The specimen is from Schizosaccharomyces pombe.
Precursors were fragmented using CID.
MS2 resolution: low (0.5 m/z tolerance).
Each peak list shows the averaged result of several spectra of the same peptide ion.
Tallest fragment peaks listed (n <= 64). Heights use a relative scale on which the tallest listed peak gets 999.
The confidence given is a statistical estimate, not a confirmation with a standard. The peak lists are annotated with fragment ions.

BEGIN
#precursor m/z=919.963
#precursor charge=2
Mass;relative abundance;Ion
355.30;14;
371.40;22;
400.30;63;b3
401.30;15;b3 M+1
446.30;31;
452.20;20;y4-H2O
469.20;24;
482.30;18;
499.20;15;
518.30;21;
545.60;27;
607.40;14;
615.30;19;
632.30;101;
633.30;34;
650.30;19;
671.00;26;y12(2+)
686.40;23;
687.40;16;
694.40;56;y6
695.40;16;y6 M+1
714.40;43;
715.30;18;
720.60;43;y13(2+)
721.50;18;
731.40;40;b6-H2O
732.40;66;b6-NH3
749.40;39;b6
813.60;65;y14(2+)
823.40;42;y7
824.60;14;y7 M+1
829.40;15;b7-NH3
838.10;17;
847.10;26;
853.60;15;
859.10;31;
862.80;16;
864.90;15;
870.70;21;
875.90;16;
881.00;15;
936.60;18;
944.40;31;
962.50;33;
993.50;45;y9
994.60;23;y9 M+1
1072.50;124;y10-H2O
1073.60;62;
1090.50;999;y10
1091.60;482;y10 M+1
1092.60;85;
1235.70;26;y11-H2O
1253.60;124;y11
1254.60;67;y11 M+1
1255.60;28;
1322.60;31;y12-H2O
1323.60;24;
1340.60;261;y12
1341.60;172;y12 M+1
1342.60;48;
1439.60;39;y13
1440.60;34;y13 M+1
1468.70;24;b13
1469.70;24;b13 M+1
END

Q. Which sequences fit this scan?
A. VNWVSYPGLESHVSHK
Confidence: 0.99

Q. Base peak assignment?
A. That's y10 at m/z 1090.50, in other words the last 10 residues (PGLESHVSHK), charge 1+.

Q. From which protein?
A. Homocysteine synthase (met17, O13326), residues 317 to 332.

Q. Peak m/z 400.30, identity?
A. m/z 400.30: b3, the first 3 residues (VNW), charge 1+.